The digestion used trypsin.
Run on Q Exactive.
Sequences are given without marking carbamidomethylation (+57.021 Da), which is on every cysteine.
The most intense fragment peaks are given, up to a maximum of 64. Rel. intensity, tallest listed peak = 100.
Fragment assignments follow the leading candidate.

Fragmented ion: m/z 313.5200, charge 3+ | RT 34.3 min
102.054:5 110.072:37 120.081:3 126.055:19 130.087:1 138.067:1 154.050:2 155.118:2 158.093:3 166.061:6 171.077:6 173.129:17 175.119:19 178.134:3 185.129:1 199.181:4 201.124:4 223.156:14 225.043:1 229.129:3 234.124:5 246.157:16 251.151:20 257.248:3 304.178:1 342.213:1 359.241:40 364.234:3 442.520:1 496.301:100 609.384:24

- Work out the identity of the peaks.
  102.054 [a1]; 110.072 [immonium H]; 158.093 [y1-NH3]; 173.129 [int SL-CO]; 175.119 [y1]; 185.129 [int IA]; 201.124 [int SL]; 223.156 [int LH-CO]; 229.129 [y2-NH3]; 246.157 [y2]; 251.151 [int LH]; 342.213 [y3-NH3]; 359.241 [y3]; 364.234 [int LLH]; 496.301 [y4]; 609.384 [y5]

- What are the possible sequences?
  {"ESLLHIAR": "almost certain"}

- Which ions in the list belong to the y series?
  y1, y2, y3, y4 and y5.

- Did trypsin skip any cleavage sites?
  No, none.

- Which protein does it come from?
  MotB (motB, Q56332, Treponema phagedenis), residues 139 to 146.